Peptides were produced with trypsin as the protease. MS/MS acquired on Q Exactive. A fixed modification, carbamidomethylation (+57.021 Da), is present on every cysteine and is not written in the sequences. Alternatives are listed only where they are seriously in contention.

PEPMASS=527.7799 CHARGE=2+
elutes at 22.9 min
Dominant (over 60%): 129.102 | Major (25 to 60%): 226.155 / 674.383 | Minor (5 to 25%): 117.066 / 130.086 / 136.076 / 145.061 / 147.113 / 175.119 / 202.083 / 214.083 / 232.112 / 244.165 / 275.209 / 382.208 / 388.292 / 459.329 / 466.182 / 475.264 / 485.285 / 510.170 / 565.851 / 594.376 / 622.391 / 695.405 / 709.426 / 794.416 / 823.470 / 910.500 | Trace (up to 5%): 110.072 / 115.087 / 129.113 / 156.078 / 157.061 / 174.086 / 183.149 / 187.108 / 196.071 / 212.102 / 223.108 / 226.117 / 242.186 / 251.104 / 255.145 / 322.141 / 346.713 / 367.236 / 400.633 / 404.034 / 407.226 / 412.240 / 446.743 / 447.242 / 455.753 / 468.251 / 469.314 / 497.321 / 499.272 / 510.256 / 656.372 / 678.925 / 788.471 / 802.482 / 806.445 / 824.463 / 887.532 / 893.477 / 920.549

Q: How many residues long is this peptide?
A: It contains 10 residues.

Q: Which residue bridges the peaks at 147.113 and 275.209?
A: The difference is 128.096, which corresponds to lysine (K), residue mass 128.095.

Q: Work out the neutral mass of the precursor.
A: That works out to 1053.545 Da: (m/z − 1.00728) × 2.

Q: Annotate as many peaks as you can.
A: y1 +K = 147.113, y2 +K = 275.209, y3 +I = 388.292, y4 +A = 459.329, y5 +Y = 622.391, y6 +S = 709.426, y7 +N = 823.470, y7^2+ = 412.240, y8 +S = 910.500, y8^2+ = 455.753, y9^2+ +S = 499.272, b2 +GS = 145.061, y1-18 = 129.102, y1-17 = 130.086, y7-17 = 806.445, y8-17 = 893.477, y8-18^2+ = 446.743, y8-17^2+ = 447.242, b3-18 = 214.083, a2 = 117.066, internal-SYA = 322.141, imm. Y = 136.076

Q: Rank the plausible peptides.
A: GSSNSYAIKK - confident, 99%

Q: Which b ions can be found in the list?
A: b2.

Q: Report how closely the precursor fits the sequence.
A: Taking 527.7800 as the calculated m/z, the error equals -0.2 ppm.

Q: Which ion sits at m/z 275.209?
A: Assignment for m/z 275.209: y2, i.e. the last 2 residues (KK), charge 1+.